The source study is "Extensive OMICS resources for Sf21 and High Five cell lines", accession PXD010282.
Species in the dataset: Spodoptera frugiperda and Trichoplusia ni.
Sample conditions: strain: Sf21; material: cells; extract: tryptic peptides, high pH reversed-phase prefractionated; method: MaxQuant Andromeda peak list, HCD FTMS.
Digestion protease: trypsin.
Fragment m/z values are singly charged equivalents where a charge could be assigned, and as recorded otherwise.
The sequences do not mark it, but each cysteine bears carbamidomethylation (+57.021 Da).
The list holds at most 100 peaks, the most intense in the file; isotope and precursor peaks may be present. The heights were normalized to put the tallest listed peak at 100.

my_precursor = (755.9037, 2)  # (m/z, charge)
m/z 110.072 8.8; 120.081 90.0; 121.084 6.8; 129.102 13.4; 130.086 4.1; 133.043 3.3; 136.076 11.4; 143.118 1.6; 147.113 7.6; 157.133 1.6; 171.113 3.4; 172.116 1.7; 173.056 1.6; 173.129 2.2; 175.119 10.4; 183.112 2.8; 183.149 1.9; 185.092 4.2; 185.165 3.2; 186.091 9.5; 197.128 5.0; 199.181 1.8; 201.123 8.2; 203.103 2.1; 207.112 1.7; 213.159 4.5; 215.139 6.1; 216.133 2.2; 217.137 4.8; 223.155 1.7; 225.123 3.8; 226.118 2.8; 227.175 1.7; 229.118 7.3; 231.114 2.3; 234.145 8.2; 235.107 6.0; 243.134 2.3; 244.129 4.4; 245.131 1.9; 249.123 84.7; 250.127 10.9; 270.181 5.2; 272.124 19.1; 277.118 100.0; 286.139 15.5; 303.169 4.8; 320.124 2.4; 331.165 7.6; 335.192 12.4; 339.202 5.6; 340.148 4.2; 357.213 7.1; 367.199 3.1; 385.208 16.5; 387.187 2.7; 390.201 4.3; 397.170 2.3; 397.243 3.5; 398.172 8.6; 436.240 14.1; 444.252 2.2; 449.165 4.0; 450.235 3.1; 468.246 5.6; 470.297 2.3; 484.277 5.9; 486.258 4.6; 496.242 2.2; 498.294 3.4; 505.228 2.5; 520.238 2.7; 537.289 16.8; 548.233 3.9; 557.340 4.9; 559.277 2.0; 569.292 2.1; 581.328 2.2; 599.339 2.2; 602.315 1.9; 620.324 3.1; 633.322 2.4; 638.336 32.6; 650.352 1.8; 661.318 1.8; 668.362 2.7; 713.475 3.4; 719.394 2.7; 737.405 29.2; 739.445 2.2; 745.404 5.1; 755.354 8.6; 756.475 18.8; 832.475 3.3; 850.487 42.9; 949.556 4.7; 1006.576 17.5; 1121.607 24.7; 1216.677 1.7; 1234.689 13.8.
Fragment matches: 120.081 (imm(F)), 121.084 (imm(F) 13C), 129.102 (y1-H2O), 130.086 (y1-NH3), 147.113 (y1), 173.056 (internal DG), 173.129 (internal VT-CO), 183.112 (internal VT-H2O), 185.092 (internal TT-H2O), 185.165 (internal VI-CO), 201.123 (internal VT), 203.103 (internal TT), 213.159 (internal VI), 215.139 (internal EI-CO), 216.133 (y2-H2O), 225.123 (internal EI-H2O), 229.118 (internal ID), 234.145 (y2), 243.134 (internal EI), 249.123 (a2), 250.127 (a2 13C), 270.181 (internal GVI), 272.124 (internal DGV), 277.118 (b2), 286.139 (internal IDG), 335.192 (y3), 385.208 (internal IDGV), 390.201 (b3), 436.240 (y4), 505.228 (b4), 537.289 (y5), 620.324 (y6-H2O), 633.322 (a6), 638.336 (y6), 661.318 (b6), 719.394 (y7-H2O), 737.405 (y7), 832.475 (y8-H2O), 850.487 (y8), 949.556 (y9), 1006.576 (y10), 1121.607 (y11), 1216.677 (y12-H2O), 1234.689 (y12)
Suggested sequence: FEIDGVIVTTTTSK
Probability correct: 0.99
Modified residues: none | Chemical formula: C67H111N15O24 | Monoisotopic mass: 1509.7926 Da | Matched intensity: 74% | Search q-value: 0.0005